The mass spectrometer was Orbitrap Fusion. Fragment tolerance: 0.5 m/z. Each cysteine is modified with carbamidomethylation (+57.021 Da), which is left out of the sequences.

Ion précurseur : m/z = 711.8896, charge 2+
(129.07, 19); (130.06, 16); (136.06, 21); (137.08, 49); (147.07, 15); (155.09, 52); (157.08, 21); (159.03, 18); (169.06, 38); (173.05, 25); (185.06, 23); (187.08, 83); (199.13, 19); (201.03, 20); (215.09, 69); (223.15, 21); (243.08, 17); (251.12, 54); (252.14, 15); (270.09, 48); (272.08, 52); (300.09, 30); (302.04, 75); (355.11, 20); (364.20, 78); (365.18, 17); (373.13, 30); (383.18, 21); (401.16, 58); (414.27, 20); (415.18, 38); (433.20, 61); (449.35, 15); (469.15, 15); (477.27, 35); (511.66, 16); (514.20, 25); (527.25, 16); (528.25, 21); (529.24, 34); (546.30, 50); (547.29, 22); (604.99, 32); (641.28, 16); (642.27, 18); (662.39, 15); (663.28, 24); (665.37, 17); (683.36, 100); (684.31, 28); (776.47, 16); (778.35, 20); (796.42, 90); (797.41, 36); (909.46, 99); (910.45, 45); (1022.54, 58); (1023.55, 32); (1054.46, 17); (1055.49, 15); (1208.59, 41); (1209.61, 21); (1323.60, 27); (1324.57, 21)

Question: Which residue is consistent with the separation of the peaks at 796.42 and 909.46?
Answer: Spacing 113.04 -> leucine or isoleucine (L/I), residue mass 113.08.

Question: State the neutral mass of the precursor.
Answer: The value is 1421.765 Da, the product of (m/z − 1.00728) and 2.

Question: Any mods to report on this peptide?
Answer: Yes, a heavy SILAC label on K12.

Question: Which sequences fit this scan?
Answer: VDGEIILHLYDK[+8.0142]
Reliability: confident, 99%
Next best: none close

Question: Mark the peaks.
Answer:
- Y immonium, 136.06
- y1-18, 137.08
- y1, 155.09
- a2, 187.08
- b2, 215.09
- y2, 270.09
- b3, 272.08
- a4, 373.13
- b4-18, 383.18
- b4, 401.16
- y3-18, 415.18
- y3, 433.20
- b5, 514.20
- y4-18, 528.25
- y4-17, 529.24
- y4, 546.30
- y4 13C, 547.29
- y10^2, 604.99
- y11^2, 662.39
- y5-18, 665.37
- y5, 683.36
- y5 13C, 684.31
- y6-18, 778.35
- y6, 796.42
- y6 13C, 797.41
- y7, 909.46
- y7 13C, 910.45
- y8, 1022.54
- y8 13C, 1023.55
- y10, 1208.59
- y10 13C, 1209.61
- y11, 1323.60
- y11 13C, 1324.57

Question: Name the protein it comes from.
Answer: Asparagine synthetase [glutamine-hydrolyzing] (ASNS, P08243), residues 96 to 107.

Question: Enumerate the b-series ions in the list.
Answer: b2, b3, b4 and b5.

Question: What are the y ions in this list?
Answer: y1, y2, y3, y4, y5, y6, y7, y8, y10 and y11.

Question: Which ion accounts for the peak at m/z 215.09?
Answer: That peak, m/z 215.09, is b2: the first 2 residues (VD), charge 1+.